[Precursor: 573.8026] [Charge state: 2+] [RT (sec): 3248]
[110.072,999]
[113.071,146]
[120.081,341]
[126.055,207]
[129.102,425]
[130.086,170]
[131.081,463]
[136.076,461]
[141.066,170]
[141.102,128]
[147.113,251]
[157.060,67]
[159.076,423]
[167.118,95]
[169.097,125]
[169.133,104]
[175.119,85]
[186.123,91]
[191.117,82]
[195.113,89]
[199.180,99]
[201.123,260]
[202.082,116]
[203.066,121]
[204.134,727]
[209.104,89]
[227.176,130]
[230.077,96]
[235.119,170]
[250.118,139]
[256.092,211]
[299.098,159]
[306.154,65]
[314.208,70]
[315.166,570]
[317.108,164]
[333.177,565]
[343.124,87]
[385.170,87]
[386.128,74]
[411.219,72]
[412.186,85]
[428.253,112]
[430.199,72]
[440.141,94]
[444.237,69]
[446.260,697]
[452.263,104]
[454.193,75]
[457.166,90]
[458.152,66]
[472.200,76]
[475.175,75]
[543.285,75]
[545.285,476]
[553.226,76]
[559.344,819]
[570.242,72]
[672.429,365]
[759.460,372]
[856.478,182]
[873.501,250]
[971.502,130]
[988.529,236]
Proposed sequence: ASDNSIIIEGK
Match confidence: 0.99
PTMs: none
Formula: C48H83N13O19
Cleavages seen: 9 of 10
Marked peaks:
- y1-H2O+, 129.102
- y1-NH3+, 130.086
- a2+, 131.081
- b2-H2O+, 141.066
- y1+, 147.113
- b2+, 159.076
- y2-H2O+, 186.123
- int II-CO, 199.180
- int SI, 201.123
- int NS, 202.082
- int SD, 203.066
- y2+, 204.134
- int II, 227.176
- int DN, 230.077
- b3-H2O+, 256.092
- int SDN-H2O, 299.098
- int SII, 314.208
- y3-H2O+, 315.166
- int SDN, 317.108
- y3+, 333.177
- y4-H2O+, 428.253
- y4+, 446.260
- b5-H2O+, 457.166
- b5-NH3+, 458.152
- b5+, 475.175
- y5+, 559.344
- y6+, 672.429
- y7+, 759.460
- y8-NH3+, 856.478
- y8+, 873.501
- y9-NH3+, 971.502
- y9+, 988.529

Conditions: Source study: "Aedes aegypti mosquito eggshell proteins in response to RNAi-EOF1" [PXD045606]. The biological material was derived from Aedes aegypti aegypti. Sample details: material: eggshell from mature ovarian follicles; extract: 6 M guanidine hydrochloride extraction, gel band; time: 4 days after blood meal. The protein sample was treated with trypsin for digestion. Acquisition was done on Q Exactive Plus.